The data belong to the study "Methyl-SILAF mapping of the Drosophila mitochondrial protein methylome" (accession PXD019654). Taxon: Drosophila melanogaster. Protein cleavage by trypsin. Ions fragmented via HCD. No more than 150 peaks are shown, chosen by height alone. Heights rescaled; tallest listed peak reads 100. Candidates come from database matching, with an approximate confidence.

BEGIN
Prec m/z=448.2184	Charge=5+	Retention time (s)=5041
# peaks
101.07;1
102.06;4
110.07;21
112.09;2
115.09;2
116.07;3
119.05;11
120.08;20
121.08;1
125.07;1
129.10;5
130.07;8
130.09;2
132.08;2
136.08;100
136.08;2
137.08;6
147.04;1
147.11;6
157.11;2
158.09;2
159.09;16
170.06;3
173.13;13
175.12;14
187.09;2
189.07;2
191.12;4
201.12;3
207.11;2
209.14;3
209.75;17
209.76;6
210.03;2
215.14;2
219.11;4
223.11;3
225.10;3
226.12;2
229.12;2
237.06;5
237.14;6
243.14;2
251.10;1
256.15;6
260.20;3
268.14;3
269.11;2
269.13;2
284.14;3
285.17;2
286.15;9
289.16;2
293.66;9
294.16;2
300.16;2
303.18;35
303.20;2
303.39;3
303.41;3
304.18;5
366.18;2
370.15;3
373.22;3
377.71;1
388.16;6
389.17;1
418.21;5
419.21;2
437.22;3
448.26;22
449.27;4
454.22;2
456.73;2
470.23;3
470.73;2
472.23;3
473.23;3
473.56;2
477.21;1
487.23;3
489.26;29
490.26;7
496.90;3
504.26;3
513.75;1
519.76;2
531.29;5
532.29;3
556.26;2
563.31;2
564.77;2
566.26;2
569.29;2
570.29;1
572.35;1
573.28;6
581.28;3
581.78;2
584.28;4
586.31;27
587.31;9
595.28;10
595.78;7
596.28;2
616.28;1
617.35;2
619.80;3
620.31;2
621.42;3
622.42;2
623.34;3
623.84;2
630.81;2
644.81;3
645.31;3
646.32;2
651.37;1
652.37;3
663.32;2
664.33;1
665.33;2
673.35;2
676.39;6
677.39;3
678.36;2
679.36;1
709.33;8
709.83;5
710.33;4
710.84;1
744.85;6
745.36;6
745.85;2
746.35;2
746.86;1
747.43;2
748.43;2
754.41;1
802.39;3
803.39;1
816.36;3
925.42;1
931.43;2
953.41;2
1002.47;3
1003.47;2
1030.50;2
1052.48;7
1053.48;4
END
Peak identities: 175.12 is y1 +R, 303.18 is y2 +Q, 489.26 is y3 +W, 586.31 is y4 +P, 293.66 is y4(2+), 584.28 is y14(3+), 251.10 is b2 +YS, 388.16 is b3 +H, 487.23 is b4 +V, 616.28 is b5 +E, 816.36 is b7 +EA, 953.41 is b8 +H, 477.21 is b8(2+), 1052.48 is b9 +V, 595.28 is b10(2+) +H, 644.81 is b11(2+) +V, 709.33 is b12(2+) +E, 473.23 is b12(3+), 744.85 is b13(2+) +A, 496.90 is b13(3+), 157.11 is y1-H2O, 158.09 is y1-NH3, 285.17 is y2-H2O, 286.15 is y2-NH3, 472.23 is y3-NH3, 569.29 is y4-NH3, 802.39 is y13-H2O(2+), 370.15 is b3-H2O, 223.11 is a2, 925.42 is a8, 746.35 is p(3+), 201.12 is internal-VE-CO, 209.14 is internal-HV-CO, 225.10 is internal-SH, 229.12 is internal-VE, 237.14 is internal-HV, 256.15 is internal-PW-CO, 284.14 is internal-PW, 300.16 is internal-VEA, 366.18 is internal-HVE, 437.22 is internal-EAHV, 101.07 is imm(Q), 102.06 is imm(E), 110.07 is imm(H), 112.09 is imm(R-NH3), 136.08 is imm(Y), 159.09 is imm(W), 137.08 is imm(Y) iso1, 294.16 is y4(2+) iso1, 389.17 is b3 iso1, 473.56 is b12(3+) iso1, 490.26 is y3 iso1, 570.29 is y4-NH3 iso1, 587.31 is y4 iso1, 595.78 is b10(2+) iso1, 596.28 is b10(2+) iso2, 645.31 is b11(2+) iso1, 709.83 is b12(2+) iso1, 710.33 is b12(2+) iso2, 710.84 is b12(2+) iso3, 745.36 is b13(2+) iso1, 745.85 is b13(2+) iso2, 1053.48 is b9 iso1
Best hit: YSHVEEAHVHVEAYPWQR
Certainty: very strong, 99%
Chemical formula: C102H141N29O29; Matched intensity: 61%; Bonds covered: 15 of 17; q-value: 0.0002; Measured neutral mass: 2236.056 Da; Stretches of unproven order: Y1-S2, E6-A7